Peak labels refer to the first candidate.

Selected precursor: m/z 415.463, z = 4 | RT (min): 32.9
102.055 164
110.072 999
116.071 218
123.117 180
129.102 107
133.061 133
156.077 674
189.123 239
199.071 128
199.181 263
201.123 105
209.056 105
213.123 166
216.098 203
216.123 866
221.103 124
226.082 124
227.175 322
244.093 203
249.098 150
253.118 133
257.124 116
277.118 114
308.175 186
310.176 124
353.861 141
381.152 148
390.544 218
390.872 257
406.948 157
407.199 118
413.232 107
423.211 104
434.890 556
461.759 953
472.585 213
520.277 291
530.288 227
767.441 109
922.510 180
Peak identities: 156.077: y1 +H | 257.124: y2 +T | 413.232: y7++ | 922.510: y8 +P | 461.759: y8++ | 308.175: y8+++ | 530.288: y9++ +H | 353.861: y9+++ | 434.890: y11+++ +DQ | 472.585: y12+++ +L | 244.093: b2 +NE | 226.082: b2-H2O | 216.098: a2 | 199.181: IL-CO internal | 227.175: IL internal | 381.152: DQH internal | 102.055: immonium E | 110.072: immonium H
Shortlist:
- NELDQHPADRILTH (prob. 0.99)
Modifications: none | Formula: C70H111N23O24 | Monoisotopic mass: 1657.8172 Da | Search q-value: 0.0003 | Protein's organism: Mus musculus | Precursor neutral mass: 1657.823 Da | Order taken from the database: N1-E2, D4-Q5, A8-L12

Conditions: Material from Mus musculus was analysed. Recorded for this sample: material: brain; strain: C57BL/KS; genotype: Lepr db/+; health: lean control; time: age 15 weeks. Undigested sample; no protease applied. Method used for fragmentation: HCD.